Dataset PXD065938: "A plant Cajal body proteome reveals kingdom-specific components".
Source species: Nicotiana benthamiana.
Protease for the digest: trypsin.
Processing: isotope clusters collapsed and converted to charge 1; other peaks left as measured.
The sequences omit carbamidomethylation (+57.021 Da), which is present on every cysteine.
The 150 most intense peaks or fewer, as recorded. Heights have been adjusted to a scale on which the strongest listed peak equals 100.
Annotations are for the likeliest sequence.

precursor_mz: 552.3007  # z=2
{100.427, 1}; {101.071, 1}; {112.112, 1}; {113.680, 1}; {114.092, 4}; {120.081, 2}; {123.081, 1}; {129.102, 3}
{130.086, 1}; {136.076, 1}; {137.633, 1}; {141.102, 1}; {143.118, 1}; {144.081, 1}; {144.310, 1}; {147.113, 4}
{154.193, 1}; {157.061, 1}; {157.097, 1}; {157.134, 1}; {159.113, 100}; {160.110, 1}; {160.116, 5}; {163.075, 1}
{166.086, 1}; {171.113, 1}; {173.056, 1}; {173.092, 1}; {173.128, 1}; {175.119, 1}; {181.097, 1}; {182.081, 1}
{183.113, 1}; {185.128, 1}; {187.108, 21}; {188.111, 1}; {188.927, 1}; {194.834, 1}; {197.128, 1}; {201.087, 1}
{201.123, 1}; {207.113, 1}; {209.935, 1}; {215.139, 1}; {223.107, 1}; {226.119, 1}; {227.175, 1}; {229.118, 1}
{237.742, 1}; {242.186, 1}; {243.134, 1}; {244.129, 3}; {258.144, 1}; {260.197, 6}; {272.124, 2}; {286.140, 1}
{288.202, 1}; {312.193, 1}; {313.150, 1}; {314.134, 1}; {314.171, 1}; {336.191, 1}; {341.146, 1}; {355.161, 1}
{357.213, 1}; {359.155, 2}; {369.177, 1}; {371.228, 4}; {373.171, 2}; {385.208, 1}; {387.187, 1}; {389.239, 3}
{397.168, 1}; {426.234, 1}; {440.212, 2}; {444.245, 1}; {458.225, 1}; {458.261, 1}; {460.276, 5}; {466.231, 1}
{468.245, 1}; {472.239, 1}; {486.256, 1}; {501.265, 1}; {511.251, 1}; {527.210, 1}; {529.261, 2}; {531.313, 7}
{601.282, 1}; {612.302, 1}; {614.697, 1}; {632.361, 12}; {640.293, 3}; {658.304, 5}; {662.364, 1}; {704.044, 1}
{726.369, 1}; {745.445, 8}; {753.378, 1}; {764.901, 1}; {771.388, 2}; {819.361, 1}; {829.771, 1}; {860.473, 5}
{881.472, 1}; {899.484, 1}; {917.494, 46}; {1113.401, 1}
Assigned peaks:
y1	147.113
y2	260.197
y3	389.239
y4	460.276
y5	531.313
y6	632.361
y7	745.445
y8	860.473
y9	917.494
b2	187.108
b3	244.129
b4	359.155
b5	472.239
y1-H2O	129.102
y1-NH3	130.086
y2-H2O	242.186
y3-H2O	371.228
y9-H2O	899.484
b3-H2O	226.119
b4-H2O	341.146
a2	159.113
a5	444.245
int(VG)	157.097
int(GD)	173.056
int(TA)	173.092
int(LT-H2O)	197.128
int(AE)	201.087
int(DL-CO)	201.123
int(LT)	215.139
int(DL)	229.118
int(EL)	243.134
int(VGD)	272.124
int(GDL)	286.140
int(AEL)	314.171
int(LTAA)	357.213
int(TAAE)	373.171
int(VGDL)	385.208
int(GDLT)	387.187
a2 M+1	160.116
b2 M+1	188.111
Call: SVGDLTAAELK
Est. probability: 99%
Alternative assignments: nothing close
Calculated monoisotopic mass: 1102.5870 Da
Precursor mass error: -0.1 ppm
Intensity explained: 83%
Order not shown by the fragments: S1-V2